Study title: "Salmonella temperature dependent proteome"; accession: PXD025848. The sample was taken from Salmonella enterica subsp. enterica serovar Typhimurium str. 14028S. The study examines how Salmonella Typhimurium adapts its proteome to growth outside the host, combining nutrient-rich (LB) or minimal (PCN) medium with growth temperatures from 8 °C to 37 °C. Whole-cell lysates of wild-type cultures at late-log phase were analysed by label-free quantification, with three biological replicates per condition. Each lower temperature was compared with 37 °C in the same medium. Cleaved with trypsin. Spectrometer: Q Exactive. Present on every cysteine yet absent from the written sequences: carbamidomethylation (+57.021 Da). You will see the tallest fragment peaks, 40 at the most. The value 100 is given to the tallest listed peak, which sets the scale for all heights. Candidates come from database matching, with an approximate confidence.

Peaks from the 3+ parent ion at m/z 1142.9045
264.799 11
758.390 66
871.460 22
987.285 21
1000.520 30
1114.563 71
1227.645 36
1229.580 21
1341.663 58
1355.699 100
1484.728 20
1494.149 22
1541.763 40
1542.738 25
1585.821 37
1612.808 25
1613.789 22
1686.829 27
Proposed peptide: no confident match
Precursor neutral mass: 3425.692 Da